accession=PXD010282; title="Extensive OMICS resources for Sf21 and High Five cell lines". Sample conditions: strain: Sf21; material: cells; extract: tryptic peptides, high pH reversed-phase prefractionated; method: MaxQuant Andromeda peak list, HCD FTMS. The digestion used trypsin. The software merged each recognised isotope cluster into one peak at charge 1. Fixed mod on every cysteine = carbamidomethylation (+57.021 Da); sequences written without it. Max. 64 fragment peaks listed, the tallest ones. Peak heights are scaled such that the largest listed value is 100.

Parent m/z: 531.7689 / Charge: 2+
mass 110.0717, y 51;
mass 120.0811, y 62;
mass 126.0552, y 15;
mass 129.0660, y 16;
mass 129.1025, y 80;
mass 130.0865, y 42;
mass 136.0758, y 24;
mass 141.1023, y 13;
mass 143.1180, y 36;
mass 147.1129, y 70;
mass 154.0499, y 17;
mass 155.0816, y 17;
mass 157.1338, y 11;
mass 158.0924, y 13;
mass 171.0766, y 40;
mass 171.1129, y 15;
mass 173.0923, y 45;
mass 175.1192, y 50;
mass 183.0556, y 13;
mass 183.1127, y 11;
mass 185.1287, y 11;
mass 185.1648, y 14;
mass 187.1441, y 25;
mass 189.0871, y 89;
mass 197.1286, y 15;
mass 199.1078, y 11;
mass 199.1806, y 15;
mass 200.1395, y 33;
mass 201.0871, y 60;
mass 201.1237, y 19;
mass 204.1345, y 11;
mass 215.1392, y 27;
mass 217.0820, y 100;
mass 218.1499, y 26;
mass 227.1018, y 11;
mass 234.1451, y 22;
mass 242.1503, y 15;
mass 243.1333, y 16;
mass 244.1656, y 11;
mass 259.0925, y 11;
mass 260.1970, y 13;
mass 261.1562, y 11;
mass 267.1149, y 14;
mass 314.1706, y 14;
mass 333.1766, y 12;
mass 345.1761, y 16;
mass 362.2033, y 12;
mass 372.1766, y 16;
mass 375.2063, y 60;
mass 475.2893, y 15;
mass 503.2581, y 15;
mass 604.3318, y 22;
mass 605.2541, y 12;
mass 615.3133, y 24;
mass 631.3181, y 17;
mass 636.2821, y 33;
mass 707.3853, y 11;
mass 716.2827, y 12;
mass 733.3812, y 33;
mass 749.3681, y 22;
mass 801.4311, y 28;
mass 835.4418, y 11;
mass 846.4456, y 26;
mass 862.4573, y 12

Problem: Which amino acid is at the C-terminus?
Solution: Lysine (K)

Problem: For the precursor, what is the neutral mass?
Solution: First m/z − 1.00728, then × 2: 1061.523 Da.

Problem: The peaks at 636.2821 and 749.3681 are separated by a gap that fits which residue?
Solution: Taking the difference yields 113.0860, in agreement with leucine or isoleucine (L/I), residue mass 113.0841.

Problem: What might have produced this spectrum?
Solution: AELLTSDDAK [0.99]

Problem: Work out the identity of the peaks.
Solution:
129.1025	y1-H2O
130.0865	y1-NH3
147.1129	y1
173.0923	a2
200.1395	y2-H2O
201.0871	b2
201.1237	y2-NH3
218.1499	y2
314.1706	b3
333.1766	y3
636.2821	y6
749.3681	y7
862.4573	y8

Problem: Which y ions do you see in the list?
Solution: y1, y2, y3, y6, y7 and y8.